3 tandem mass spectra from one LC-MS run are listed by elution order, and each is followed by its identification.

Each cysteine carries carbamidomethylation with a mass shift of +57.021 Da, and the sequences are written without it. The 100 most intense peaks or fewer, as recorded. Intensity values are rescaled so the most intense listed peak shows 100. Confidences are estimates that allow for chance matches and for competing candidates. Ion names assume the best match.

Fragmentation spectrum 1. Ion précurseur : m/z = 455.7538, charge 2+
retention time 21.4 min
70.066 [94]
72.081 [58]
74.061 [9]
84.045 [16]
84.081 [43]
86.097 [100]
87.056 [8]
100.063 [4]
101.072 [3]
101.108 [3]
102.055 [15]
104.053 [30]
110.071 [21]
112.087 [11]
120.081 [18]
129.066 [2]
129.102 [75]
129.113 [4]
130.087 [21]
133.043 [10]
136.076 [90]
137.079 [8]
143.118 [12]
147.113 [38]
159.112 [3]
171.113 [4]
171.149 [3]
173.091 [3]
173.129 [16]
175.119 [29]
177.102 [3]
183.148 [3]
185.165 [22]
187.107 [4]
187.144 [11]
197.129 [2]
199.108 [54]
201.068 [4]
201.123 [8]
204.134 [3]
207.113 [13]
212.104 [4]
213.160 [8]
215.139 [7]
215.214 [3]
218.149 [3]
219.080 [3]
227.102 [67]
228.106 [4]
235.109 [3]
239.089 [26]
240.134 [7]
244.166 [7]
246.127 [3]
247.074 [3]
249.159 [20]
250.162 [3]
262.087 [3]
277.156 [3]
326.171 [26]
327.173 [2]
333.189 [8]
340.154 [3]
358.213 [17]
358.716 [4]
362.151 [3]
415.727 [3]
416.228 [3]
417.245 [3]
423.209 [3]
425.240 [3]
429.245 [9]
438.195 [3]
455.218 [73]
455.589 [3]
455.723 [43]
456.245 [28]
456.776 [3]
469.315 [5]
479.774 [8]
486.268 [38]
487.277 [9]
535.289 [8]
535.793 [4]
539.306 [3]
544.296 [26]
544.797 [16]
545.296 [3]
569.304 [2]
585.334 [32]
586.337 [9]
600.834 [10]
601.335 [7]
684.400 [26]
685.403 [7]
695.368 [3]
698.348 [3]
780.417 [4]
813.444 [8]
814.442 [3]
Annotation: {"147.113": "y1", "218.149": "y2", "429.245": "y4", "486.268": "y5", "585.334": "y6", "684.400": "y7", "813.444": "y8", "227.102": "b2", "326.171": "b3", "425.240": "b4", "129.102": "y1-H2O", "130.087": "y1-NH3", "201.123": "y2-NH3", "199.108": "a2", "70.066": "immonium P", "72.081": "immonium V", "84.045": "immonium E-H2O", "84.081": "immonium K-NH3", "87.056": "immonium N", "101.108": "immonium K", "102.055": "immonium E", "228.106": "b2 iso1", "327.173": "b3 iso1", "586.337": "y6 iso1", "685.403": "y7 iso1", "814.442": "y8 iso1"}
Putative IDs:
#1 PEVVGPNAK, 0.99
Modified residues: none
Intensity explained: 44%
Order not fixed by the main ion series: P6-N7

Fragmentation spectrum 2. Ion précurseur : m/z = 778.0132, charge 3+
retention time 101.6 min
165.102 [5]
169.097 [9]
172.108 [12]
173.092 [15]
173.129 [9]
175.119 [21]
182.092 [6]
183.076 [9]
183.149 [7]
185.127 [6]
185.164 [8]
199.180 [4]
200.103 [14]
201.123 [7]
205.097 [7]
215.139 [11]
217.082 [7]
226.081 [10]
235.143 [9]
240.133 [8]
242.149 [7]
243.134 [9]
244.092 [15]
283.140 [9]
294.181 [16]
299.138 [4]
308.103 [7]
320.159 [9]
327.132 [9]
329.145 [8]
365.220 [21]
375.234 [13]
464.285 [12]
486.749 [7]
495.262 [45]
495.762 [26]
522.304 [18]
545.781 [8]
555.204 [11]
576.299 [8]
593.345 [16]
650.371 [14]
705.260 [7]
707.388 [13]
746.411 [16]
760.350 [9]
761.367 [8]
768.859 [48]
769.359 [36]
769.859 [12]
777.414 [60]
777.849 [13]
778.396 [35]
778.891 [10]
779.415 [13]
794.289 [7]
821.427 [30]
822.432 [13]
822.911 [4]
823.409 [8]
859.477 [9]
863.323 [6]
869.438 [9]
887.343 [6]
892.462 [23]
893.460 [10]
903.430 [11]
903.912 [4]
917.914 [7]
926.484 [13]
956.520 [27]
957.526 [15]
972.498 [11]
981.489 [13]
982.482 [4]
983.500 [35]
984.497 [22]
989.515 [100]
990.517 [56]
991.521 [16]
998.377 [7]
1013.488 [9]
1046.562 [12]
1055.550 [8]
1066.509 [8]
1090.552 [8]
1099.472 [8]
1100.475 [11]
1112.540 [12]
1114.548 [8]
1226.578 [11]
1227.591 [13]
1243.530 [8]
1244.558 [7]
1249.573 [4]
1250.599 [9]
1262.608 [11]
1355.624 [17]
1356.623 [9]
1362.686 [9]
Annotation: {"175.119": "y1", "375.234": "y3", "522.304": "y4", "593.345": "y5", "707.388": "y6", "821.427": "y7", "892.462": "y8", "989.515": "y9", "495.262": "y9^2", "1090.552": "y10", "545.781": "y10^2", "1262.608": "y12", "173.092": "b2", "320.159": "b3", "794.289": "b7", "998.377": "b9", "972.498": "y9-NH3", "486.749": "y9-NH3^2", "917.914": "y18-NH3^2", "244.092": "int AGD", "283.140": "int PAN", "495.762": "y9^2 iso1", "822.432": "y7 iso1", "893.460": "y8 iso1", "990.517": "y9 iso1", "991.521": "y9 iso2"}
Putative IDs:
#1 TAFCGPCFGAGDTPANNAFSIR with an M+1 precursor, 0.99
Modified residues: only the fixed ones
Intensity explained: 37%
Order not fixed by the main ion series: T1-A2, C4-C7, F8-G9, G11-D12, S20-I21

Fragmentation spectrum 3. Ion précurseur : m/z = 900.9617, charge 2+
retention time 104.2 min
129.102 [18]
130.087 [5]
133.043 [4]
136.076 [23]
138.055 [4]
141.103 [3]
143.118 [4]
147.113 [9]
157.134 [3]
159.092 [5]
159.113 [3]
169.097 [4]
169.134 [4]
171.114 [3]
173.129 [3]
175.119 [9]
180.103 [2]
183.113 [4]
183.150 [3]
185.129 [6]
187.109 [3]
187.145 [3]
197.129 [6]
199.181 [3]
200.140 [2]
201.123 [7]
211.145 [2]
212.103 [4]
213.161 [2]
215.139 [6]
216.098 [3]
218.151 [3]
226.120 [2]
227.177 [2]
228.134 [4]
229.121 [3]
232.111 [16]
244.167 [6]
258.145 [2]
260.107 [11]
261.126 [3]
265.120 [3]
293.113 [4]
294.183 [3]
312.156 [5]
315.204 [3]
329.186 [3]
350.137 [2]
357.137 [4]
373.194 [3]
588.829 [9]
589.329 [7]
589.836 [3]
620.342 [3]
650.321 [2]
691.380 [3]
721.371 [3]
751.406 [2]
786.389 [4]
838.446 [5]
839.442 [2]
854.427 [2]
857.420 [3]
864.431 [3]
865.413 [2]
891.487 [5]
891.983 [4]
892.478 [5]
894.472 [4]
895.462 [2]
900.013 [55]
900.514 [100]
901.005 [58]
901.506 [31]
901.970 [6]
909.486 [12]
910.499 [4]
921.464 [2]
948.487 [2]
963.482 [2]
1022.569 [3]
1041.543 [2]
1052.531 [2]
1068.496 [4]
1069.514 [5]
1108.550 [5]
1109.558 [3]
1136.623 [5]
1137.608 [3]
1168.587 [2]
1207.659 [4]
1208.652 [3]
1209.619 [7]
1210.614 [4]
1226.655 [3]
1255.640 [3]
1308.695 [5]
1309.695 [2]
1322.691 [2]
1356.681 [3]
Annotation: {"147.113": "y1", "244.167": "y2", "315.204": "y3", "620.342": "y6", "691.380": "y7", "838.446": "y8", "909.486": "y9", "1022.569": "y10", "1136.623": "y11", "1207.659": "y12", "1308.695": "y13", "201.123": "b2", "963.482": "b9", "129.102": "y1-H2O", "130.087": "y1-NH3", "891.487": "y9-H2O", "183.113": "b2-H2O", "312.156": "b3-H2O", "173.129": "a2", "136.076": "immonium Y", "839.442": "y8 iso1", "1208.652": "y12 iso1", "1309.695": "y13 iso1"}
Putative IDs:
#1 LSQ[+0.9840]YTANIAFAGFTAPK, 0.90
Modified residues: deamidation on Q3
Intensity explained: 21%
Order not fixed by the main ion series: L1-S2, Q3-Y4, G12-T14

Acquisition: Enzyme used for proteolysis: trypsin.